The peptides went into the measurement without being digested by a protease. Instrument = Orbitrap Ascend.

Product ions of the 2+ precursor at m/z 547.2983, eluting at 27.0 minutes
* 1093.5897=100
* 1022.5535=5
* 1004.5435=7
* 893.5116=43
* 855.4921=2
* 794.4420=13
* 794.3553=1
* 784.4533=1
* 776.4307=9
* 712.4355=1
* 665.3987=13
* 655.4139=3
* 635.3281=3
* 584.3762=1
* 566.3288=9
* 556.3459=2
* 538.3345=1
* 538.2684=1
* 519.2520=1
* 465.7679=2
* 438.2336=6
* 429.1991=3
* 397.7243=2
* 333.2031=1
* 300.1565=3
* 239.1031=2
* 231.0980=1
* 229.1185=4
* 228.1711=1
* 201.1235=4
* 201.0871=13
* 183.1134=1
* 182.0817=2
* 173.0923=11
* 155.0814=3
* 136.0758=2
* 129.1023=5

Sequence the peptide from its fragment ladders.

Precursor m/z = 547.2983, charge = 2+, neutral mass = 1092.582 Da.

y series, read from the C-terminus, starting from water plus a proton (19.018):
y1 182.0817: +163.0639 = Y
y2 239.1031: +57.0214 = G
y4 438.2336: +199.1305 = a mass that would fit A + K
y5 566.3288: +128.0952 = K
y6 665.3987: +99.0699 = V
y7 794.4420: +129.0433 = E
y8 893.5116: +99.0696 = V
y9 1022.5535: +129.0419 = E
Beyond the last y ion, up to the whole peptide (MH+): 71.04 = A

b ions, from the N-terminus, starting at a proton (1.007):
b2 201.0871: +200.0798 = a mass that would fit A + E, or C + P
b3 300.1565: +99.0694 = V
b4 429.1991: +129.0426 = E
b 784.4533: +355.2542 = residues not identified by this step
b 855.4921: +71.0388 = A
Remainder from the last b ion to MH+ minus water: 220.09 = a mass that would fit G + Y

b 784.4533 plus y 438.2336 differs from the neutral mass plus two protons by 128.09 = K

The peptide in the match is AEVEVKKAGY, at 1092.582 Da by calculation.

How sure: firm, 99%
Identified fragments:
136.0758 Y immonium
173.0923 a2
182.0817 y1
201.0871 b2
201.1235 internal EV-CO
228.1711 internal VK
229.1185 internal EV
239.1031 y2
300.1565 b3
333.2031 y6++
397.7243 y7++
429.1991 b4
438.2336 y4
566.3288 y5
665.3987 y6
776.4307 y7-H2O
784.4533 b7
794.4420 y7
855.4921 b8
893.5116 y8
1004.5435 y9-H2O
1022.5535 y9
1093.5897 prec